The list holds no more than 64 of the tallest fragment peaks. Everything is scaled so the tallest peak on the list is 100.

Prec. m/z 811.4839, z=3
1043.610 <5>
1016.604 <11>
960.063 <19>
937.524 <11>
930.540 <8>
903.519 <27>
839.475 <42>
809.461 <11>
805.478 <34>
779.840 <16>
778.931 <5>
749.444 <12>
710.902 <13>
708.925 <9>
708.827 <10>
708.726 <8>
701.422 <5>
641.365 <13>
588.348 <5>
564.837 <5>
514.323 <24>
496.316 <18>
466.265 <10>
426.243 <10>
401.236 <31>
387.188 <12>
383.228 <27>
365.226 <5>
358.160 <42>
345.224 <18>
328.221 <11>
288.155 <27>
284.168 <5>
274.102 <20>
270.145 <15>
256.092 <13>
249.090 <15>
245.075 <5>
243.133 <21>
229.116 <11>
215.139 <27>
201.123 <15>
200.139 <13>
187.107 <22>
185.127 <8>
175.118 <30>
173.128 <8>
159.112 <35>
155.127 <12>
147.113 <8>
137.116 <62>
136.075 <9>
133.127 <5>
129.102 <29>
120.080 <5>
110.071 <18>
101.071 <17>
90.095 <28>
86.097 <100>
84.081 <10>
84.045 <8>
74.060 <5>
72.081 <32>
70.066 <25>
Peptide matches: {"SVTLLIKGPNKHTLTQIKDAVR": "99%"}
Mods: none
Formula: C108H190N32O31
Order not shown by the fragments: S1-V2, G8-K11, H12-T13, T15-Q16, K18-D19, A20-V21
Fragment annotation: 70.066: imm(P) | 72.081: imm(V) | 74.060: imm(T) | 84.045: imm(Q-NH3) | 84.081: imm(K-NH3) | 86.097: imm(L/I) | 101.071: imm(Q) | 110.071: imm(H) | 159.112: a2 | 173.128: internal VT-CO | 175.118: y1 | 187.107: b2 | 201.123: internal VT | 215.139: internal TL | 270.145: b3-H2O | 288.155: b3 | 328.221: internal TLL | 345.224: y3 | 383.228: b4-H2O | 401.236: b4 | 496.316: b5-H2O | 514.323: b5 | 588.348: y5 | 641.365: y11++ | 701.422: y6 | 749.444: y20+++ | 805.478: p-H2O+++ | 839.475: y15++ | 903.519: y16++ | 930.540: y8 | 960.063: y17++ | 1016.604: y18++ | 1043.610: y9

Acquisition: The sample is from Homo sapiens. Sample details: strain: U2OS; material: cells; method: SILAC labelling, Q Exactive. Proteins were digested with trypsin. Fragmentation by HCD.